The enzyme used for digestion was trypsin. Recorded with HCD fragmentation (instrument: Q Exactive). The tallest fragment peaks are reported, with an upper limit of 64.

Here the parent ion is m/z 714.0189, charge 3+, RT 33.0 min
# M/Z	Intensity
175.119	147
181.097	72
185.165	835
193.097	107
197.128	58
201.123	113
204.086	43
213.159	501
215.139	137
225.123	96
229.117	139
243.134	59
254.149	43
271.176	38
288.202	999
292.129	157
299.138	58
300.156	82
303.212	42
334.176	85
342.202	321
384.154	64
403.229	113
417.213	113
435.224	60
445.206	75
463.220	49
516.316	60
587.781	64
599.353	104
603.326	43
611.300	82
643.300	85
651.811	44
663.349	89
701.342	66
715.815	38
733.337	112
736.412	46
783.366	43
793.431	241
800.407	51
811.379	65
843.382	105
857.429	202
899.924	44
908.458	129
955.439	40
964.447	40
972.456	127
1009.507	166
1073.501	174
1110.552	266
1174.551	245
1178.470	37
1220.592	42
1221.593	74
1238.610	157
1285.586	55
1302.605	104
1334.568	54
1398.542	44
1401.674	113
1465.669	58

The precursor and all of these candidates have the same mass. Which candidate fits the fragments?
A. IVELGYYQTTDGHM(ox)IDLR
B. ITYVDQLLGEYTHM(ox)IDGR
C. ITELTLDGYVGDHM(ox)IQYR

A (IVELGYYQTTDGHM(ox)IDLR).

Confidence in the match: 99%
Annotated peaks: 175.119 is y1 +R | 288.202 is y2 +L | 403.229 is y3 +D | 516.316 is y4 +I | 663.349 is y5 +M(ox) | 800.407 is y6 +H | 857.429 is y7 +G | 972.456 is y8 +D | 1073.501 is y9 +T | 1174.551 is y10 +T | 587.781 is y10++ | 1302.605 is y11 +Q | 651.811 is y11++ | 1465.669 is y12 +Y | 733.337 is y12++ | 843.382 is y14++ +GY | 899.924 is y15++ +L | 964.447 is y16++ +E | 213.159 is b2 +IV | 342.202 is b3 +E | 271.176 is y2-NH3 | 599.353 is y5-CH4SO | 736.412 is y6-CH4SO | 793.431 is y7-CH4SO | 908.458 is y8-CH4SO | 1009.507 is y9-CH4SO | 1110.552 is y10-CH4SO | 1238.610 is y11-CH4SO | 1285.586 is y11-NH3 | 643.300 is y11-NH3++ | 1401.674 is y12-CH4SO | 701.342 is y12-CH4SO++ | 811.379 is y14-CH4SO++ | 185.165 is a2 | 201.123 is int(VE-CO) | 215.139 is int(EL-CO) | 225.123 is int(EL-H2O) | 229.117 is int(VE) | 243.134 is int(EL) | 292.129 is int(YQ) | 300.156 is int(ELG) | 334.176 is int(LGY) | 384.154 is int(GYY) | 463.220 is int(ELGY)